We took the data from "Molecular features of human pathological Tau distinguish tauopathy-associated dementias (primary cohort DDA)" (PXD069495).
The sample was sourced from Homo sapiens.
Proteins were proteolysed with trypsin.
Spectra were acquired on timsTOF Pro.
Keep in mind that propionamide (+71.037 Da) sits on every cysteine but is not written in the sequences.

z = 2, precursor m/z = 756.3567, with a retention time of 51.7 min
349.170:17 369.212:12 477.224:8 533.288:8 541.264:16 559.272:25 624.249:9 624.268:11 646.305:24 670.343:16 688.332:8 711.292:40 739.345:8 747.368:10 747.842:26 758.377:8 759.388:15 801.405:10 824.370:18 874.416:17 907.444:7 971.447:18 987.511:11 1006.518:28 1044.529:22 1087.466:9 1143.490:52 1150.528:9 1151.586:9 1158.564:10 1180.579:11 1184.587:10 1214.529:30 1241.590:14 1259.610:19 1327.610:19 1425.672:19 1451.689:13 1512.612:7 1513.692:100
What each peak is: 349.17: y2 +CR; 477.22: y3 +Q; 624.27: y4 +M[Oxidation]; 711.29: y5 +S; 824.37: y6 +I; 971.45: y7 +F; 1143.49: y9 +GD; 1214.53: y10 +A; 1327.61: y11 +L; 369.21: b4; 541.26: b6 +GD; 688.33: b7 +F; 801.41: b8 +I; 907.44: y7-CH4SO; 1150.53: y10-CH4SO; 747.84: precursor-NH3++
Candidate: SPLAGDFISM[Oxidation]QCR
Confidence: confident, 99%
PTMs: oxidation on M10
Chemical formula: C63H102N18O21S2
Error: +5.3 ppm
Intensity explained: 42%
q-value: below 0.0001
Taxon: Homo sapiens
Residues whose order the peaks leave open: S1-P2, G5-D6, C12-R13